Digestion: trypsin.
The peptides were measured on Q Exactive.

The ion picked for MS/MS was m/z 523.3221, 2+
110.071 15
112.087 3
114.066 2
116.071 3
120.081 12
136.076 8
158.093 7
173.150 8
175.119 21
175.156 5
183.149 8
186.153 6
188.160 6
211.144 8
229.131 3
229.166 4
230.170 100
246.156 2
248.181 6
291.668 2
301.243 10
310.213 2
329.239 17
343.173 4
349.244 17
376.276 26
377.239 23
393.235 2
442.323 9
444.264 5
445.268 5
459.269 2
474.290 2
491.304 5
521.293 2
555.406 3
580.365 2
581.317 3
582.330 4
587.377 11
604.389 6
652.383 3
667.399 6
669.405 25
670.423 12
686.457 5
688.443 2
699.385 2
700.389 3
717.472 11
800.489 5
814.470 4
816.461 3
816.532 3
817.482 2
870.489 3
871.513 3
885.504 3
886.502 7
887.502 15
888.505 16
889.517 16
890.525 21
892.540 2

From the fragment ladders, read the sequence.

Precursor (2+) at m/z 523.3221: neutral mass 1044.630 Da.

Take water plus a proton (19.018) as the start and read the y series from the C-terminus:
y1 175.119: +156.101 = R
y2 246.156: +71.037 = A
y4 459.269: +213.113 = a mass that would fit G + R, or N + V
y6 669.405: +210.136 = a mass that would fit L/I + P
MH+ minus the last y ion: 376.23 = F with the terminal +229.16

b ladder from the N-terminus, baseline proton = 1.007:
b1 377.239: +376.232 = F with the terminal +229.16
b2 474.290: +97.051 = P
b3 587.377: +113.087 = L/I
b5 800.489: +213.112 = a mass that would fit G + R, or N + V
Taking water and the last b ion from MH+ leaves 227.14 = a mass that would fit A + R, or L/I + N, or Q + V

What the steps support is (tmt)-FPL[213.112]AR; they leave the rest open. Each L may be isoleucine.

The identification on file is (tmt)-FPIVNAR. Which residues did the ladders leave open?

VN weighs 213.111, for the gap of 213.112.
Peptide mass: 1044.628 Da (calculated).

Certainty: confident
Matched peaks: 230.170 -> intact tag; 669.405 -> y_6; 377.239 -> b_1; 175.119 -> y_1; 349.244 -> a_1; 120.081 -> F immonium; 587.377 -> b_3; 158.093 -> y_1-NH3; 800.489 -> b_5; 343.173 -> y_3-NH3; 229.131 -> y_2-NH3; 112.087 -> R-NH3 immonium; 652.383 -> y_6-NH3; 246.156 -> y_2; 459.269 -> y_4; 310.213 -> internal PIV; 474.290 -> b_2